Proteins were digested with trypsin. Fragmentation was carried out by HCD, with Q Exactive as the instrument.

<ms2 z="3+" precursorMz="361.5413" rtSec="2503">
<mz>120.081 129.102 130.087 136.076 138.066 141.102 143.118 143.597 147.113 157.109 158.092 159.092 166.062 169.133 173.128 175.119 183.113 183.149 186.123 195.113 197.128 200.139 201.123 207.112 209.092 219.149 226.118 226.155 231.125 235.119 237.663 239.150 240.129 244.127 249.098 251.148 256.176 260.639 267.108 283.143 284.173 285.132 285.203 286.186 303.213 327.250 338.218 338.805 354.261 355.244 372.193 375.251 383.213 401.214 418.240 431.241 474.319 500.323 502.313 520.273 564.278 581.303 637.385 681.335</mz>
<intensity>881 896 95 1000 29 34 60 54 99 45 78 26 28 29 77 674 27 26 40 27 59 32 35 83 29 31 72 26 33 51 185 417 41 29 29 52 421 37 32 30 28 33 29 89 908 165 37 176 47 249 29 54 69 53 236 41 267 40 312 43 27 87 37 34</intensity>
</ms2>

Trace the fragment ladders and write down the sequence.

The precursor ion (m/z 361.5413, charge 3+) has a neutral mass of 1081.602 Da.

y ladder from the C-terminus, baseline water + proton = 19.018:
y1 175.119: +156.101 = R
y2 303.213: +128.094 = K
y3 418.240: +115.027 = D
y4 581.303: +163.063 = Y
From the last y ion up to MH+: 501.31 = an open gap

In the b series, reading runs from the N-terminus and begins at a proton (1.007):
b2 256.176: +255.169 = possibly R + V
b3 355.244: +99.068 = V
b4 502.313: +147.069 = F

So far the sequence reads <gap 255.169>VFYDKR, with masses in place of the unread parts.

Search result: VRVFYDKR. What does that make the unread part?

255.169 = VR (calculated 255.170)
Its calculated mass is 1081.603 Da, and the precursor gives 1081.602.

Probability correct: 99%
What each peak is: 120.081 [b2-NH3(2+)] | 136.076 [immonium Y] | 143.597 [y2-NH3(2+)] | 157.109 [y1-H2O] | 158.092 [y1-NH3] | 175.119 [y1] | 239.150 [b2-NH3] | 244.127 [DK internal] | 256.176 [b2] | 285.203 [y2-H2O] | 286.186 [y2-NH3] | 303.213 [y2] | 327.250 [a3] | 338.218 [b3-NH3] | 355.244 [b3] | 401.214 [y3-NH3] | 418.240 [y3] | 474.319 [a4] | 502.313 [b4] | 564.278 [y4-NH3] | 581.303 [y4]